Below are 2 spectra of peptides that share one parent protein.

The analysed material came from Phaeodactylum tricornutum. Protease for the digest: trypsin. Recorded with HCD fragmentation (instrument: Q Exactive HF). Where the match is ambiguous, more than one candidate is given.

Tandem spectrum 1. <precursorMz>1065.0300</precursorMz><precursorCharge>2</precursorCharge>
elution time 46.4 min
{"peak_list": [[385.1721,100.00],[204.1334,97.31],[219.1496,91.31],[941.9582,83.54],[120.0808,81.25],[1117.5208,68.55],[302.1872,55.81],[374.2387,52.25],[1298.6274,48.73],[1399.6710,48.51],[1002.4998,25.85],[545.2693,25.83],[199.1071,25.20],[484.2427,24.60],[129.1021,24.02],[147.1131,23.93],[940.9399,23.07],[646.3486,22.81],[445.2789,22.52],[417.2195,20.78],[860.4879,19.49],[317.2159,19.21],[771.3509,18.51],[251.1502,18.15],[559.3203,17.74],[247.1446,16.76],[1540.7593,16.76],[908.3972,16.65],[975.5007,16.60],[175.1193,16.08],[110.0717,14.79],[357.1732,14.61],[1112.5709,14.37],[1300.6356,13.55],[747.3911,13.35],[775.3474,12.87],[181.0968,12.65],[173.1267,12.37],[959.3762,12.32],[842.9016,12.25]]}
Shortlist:
1) FVPTGEVTGEHDLTSNAGLGK: 0.99
Matched peaks: y1 +K = 147.1131, y2 +G = 204.1334, y3 +L = 317.2159, y4 +G = 374.2387, y5 +A = 445.2789, y6 +N = 559.3203, y7 +S = 646.3486, y8 +T = 747.3911, y9 +L = 860.4879, y10 +D = 975.5007, y11 +H = 1112.5709, y13 +GE = 1298.6274, y14 +T = 1399.6710, y19²⁺ = 941.9582, b2 +FV = 247.1446, b16²⁺ = 842.9016, y1-H2O = 129.1021, a2 = 219.1496, internal PT-H2O = 181.0968, internal PT = 199.1071, internal PTGE = 385.1721, internal PTGEV = 484.2427, Imm-H = 110.0717, Imm-F = 120.0808

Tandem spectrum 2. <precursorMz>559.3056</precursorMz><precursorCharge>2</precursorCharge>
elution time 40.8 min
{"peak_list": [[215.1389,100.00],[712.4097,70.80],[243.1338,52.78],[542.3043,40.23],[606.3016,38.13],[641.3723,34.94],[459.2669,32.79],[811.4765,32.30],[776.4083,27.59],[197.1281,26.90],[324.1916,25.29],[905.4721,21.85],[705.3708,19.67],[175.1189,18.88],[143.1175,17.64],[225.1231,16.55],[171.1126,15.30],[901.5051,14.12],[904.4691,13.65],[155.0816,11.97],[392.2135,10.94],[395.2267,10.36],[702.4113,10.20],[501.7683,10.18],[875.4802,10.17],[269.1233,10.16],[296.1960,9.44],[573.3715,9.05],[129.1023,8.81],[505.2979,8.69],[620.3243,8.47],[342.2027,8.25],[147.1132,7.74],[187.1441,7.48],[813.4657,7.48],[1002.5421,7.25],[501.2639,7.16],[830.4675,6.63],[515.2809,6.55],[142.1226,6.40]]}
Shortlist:
1) ELVAVM(+15.99)GLNR: 0.99
Matched peaks: y1 +R = 175.1189, y4 +GLN = 459.2669, y5 +M(+15.99) = 606.3016, y6 +V = 705.3708, y7 +A = 776.4083, y8 +V = 875.4802, b2 +EL = 243.1338, b3 +V = 342.2027, y5-CH4SO = 542.3043, y6-CH4SO = 641.3723, y7-CH4SO = 712.4097, y8-CH4SO = 811.4765, b2-H2O = 225.1231, b3-H2O = 324.1916, b4-H2O = 395.2267, a2 = 215.1389, internal VA-CO = 143.1175, internal VA = 171.1126
Probable co-eluting peptide: LPGNIDLSGTK (2+), giving y1 = 147.1132, y4 = 392.2135, y5 = 505.2979, y6 = 620.3243, y9 = 904.4691

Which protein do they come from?
UDP-Glucose-Pyrophosphorylase/Phosphoglucomutase (UGP/PGM, B7GE51).

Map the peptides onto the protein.
FVPTGEVTGEHDLTSNAGLGK (450-470), ELVAVMGLNR (746-755).

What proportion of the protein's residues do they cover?
Residues covered: 31; residues in the protein: 1057; coverage: 3%.